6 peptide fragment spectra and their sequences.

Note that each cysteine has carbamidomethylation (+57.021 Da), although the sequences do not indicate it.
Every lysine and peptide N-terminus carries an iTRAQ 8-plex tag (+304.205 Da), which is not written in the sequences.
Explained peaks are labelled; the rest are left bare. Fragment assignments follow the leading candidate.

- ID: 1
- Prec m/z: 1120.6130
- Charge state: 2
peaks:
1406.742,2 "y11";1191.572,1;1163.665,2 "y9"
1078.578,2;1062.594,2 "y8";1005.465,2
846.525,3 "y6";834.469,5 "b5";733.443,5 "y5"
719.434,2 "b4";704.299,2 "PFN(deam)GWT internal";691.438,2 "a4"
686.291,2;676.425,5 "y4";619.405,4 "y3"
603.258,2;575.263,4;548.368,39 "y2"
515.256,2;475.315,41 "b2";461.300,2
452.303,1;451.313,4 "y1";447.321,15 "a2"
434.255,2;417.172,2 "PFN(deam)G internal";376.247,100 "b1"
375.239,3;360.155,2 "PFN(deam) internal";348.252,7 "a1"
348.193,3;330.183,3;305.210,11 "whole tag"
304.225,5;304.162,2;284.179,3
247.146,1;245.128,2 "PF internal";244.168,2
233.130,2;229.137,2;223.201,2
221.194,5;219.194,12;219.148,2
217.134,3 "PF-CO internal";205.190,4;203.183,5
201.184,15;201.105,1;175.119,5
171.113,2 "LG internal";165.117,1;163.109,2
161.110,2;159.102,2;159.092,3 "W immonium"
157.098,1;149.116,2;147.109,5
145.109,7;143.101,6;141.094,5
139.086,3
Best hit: AVPFN(deam)GWTSELGGAPK, probability 0.90
Taxon: Phaeodactylum tricornutum

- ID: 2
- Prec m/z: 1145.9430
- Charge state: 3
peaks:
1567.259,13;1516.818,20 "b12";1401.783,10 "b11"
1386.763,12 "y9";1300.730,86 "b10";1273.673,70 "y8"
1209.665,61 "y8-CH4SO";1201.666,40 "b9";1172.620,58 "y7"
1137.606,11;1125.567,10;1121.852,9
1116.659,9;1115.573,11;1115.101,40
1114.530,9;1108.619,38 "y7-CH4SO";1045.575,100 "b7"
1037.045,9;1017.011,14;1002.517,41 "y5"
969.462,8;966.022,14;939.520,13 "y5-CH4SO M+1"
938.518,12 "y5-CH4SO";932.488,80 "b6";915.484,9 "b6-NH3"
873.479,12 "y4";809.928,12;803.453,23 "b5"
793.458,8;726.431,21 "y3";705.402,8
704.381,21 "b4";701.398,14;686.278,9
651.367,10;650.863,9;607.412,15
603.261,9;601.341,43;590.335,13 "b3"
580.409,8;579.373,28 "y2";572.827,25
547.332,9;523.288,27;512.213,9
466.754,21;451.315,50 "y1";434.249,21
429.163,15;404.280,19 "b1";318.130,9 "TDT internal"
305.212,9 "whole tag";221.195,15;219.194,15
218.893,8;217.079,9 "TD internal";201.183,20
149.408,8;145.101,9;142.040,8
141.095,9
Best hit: VGENVEIVGVTDTQTTTITGIEM(ox)FQK isolated at M+1, probability 0.95
Taxon: Phaeodactylum tricornutum

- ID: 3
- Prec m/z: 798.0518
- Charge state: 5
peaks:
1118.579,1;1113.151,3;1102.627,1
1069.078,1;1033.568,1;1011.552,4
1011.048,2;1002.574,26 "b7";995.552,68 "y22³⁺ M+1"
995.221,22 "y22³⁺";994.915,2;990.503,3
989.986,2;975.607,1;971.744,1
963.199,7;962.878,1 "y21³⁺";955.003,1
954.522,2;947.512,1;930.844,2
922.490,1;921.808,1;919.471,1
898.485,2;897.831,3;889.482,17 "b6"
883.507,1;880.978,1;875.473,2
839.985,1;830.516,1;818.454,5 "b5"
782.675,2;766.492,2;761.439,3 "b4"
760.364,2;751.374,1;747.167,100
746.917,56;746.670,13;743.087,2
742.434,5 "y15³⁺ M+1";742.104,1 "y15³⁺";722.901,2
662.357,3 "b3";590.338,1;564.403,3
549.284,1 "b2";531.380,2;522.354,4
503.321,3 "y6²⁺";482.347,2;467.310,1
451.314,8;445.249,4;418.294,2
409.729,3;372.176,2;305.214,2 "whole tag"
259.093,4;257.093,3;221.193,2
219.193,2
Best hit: EDLVGAIPPVGFFDPLGFADKADSPTLKR isolated at M+1, probability 0.90
Taxon: Phaeodactylum tricornutum

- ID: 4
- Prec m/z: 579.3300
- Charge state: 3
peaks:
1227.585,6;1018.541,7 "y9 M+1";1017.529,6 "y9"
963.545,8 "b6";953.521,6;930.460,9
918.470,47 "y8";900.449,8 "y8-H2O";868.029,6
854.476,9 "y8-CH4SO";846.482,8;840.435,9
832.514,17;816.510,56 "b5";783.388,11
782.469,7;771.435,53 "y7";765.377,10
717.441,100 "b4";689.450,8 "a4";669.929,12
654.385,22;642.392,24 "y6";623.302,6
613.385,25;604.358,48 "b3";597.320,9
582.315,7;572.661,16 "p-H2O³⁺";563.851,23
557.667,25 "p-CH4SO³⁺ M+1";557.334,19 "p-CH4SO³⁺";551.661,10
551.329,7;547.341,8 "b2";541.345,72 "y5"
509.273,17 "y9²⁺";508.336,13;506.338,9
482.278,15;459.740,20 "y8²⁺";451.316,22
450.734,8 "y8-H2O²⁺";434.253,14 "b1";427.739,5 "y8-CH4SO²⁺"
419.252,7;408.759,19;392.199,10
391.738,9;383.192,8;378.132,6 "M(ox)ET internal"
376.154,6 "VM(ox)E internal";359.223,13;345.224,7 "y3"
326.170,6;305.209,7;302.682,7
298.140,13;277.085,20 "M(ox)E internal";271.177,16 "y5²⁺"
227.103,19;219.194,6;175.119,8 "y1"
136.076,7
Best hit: ELGLVM(ox)ETPVGIR isolated at M+2, probability 0.99
Taxon: Phaeodactylum tricornutum

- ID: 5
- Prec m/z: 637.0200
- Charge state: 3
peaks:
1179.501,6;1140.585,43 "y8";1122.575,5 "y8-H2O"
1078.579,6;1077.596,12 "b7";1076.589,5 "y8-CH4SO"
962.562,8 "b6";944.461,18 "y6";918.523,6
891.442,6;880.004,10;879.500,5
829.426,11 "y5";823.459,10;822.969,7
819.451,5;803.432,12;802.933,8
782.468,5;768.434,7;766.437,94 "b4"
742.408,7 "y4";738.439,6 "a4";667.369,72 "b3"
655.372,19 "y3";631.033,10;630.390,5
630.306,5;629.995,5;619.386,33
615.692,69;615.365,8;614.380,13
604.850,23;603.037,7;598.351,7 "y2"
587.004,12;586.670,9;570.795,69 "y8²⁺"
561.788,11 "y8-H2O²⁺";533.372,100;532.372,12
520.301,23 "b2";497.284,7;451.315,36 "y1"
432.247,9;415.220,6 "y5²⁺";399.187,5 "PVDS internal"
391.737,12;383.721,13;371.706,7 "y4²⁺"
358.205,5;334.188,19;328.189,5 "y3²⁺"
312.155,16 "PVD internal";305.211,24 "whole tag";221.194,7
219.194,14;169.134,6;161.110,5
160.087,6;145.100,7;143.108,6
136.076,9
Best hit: TNFVPVDSSGM(ox)K isolated at M+3, probability 0.99
Taxon: Phaeodactylum tricornutum

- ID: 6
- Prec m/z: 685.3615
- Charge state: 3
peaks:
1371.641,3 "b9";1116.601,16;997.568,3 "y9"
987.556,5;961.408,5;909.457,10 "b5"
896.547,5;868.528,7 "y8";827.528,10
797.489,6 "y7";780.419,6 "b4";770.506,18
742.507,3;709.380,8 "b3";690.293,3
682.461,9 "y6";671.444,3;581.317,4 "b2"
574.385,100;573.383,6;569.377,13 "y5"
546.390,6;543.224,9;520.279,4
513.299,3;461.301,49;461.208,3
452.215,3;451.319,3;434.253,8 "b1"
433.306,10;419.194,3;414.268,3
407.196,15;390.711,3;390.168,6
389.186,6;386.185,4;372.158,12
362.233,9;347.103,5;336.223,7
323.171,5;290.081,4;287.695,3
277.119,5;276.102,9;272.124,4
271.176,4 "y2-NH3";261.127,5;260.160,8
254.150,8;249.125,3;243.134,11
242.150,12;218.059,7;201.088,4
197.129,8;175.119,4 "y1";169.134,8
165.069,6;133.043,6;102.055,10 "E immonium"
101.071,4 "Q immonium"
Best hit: EFQAEFEADLPAILR isolated at M+1, probability 0.99
Taxon: Phaeodactylum tricornutum

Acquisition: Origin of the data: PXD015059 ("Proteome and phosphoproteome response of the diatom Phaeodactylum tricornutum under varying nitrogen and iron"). organism=Phaeodactylum tricornutum. Digestion enzyme: trypsin. Data were collected on LTQ Orbitrap Velos.